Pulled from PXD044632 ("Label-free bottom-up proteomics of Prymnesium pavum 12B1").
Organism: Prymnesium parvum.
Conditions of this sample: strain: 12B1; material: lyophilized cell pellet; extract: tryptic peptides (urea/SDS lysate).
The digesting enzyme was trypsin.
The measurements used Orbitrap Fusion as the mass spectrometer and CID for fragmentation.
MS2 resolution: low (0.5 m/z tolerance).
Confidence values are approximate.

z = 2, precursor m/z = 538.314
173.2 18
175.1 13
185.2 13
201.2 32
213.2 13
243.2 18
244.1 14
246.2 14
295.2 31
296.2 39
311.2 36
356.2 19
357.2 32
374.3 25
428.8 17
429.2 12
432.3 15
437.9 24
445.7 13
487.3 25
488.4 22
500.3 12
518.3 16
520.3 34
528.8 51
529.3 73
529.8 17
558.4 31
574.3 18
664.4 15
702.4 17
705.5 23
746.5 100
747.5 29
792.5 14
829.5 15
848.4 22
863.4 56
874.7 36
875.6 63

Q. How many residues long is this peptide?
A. 10 residues.

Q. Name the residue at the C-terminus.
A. R = arginine.

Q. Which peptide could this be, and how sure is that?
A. VLASFALAQR [99%]

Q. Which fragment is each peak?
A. 175.1 = y1 | 185.2 = a2 | 213.2 = b2 | 356.2 = y3-H2O | 357.2 = y3-NH3 | 374.3 = y3 | 432.3 = y8^2 | 487.3 = y4 | 500.3 = b5-H2O | 518.3 = b5 | 529.3 = prec-H2O^2 | 558.4 = y5 | 702.4 = b7 | 705.5 = y6 | 792.5 = y7 | 863.4 = y8

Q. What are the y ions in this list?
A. y1, y3, y4, y5, y6, y7 and y8.

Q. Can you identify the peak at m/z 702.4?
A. The ion at m/z 702.4 is b7, corresponding to the first 7 residues (VLASFAL), charge 1+.

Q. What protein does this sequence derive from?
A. Galactokinase (AB1Y20_002839, A0AB34J943), residues 102 to 111.